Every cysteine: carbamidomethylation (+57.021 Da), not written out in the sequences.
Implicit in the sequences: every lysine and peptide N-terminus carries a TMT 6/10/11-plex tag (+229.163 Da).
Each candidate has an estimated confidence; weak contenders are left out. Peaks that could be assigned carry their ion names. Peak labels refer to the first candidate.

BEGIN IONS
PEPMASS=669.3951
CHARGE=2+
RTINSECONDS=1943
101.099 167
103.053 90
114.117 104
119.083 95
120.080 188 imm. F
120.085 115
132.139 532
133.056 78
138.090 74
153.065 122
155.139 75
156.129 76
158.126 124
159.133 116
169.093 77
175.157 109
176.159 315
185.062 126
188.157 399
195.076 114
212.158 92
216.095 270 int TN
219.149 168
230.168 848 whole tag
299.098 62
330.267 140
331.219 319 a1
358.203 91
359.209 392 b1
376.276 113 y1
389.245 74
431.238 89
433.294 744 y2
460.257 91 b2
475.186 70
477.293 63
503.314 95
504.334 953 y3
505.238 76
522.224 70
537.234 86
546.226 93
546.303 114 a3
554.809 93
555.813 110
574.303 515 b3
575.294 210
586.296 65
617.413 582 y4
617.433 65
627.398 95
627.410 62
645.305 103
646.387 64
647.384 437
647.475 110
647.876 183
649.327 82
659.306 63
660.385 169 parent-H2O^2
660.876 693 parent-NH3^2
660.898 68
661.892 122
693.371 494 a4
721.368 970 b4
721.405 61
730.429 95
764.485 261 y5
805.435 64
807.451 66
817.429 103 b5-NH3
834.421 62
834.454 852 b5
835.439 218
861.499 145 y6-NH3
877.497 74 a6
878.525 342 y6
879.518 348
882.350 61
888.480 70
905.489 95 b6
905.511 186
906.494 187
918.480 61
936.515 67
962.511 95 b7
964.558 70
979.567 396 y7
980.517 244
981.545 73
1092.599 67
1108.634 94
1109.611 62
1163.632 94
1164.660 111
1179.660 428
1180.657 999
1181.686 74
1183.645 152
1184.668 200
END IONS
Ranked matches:
1. ETNFLAGK: near certain
Modifications: only the fixed ones; Formula: C55[13C]8H102N12[15N]2O17; Monoisotopic mass: 1336.7756 Da; Intensity explained: 49%; Bonds covered: 7 of 7; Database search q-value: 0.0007; Stretches of unproven order: none

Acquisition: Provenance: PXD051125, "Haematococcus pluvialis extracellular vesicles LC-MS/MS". EVs isolated from culture medium; proteins extracted with an exosome protein kit, reduced with DTT, alkylated with iodoacetamide, trypsin digested, C18 desalted, TMT labelled, HPLC fractionated, LC-MS/MS, MaxQuant. Protease used: trypsin.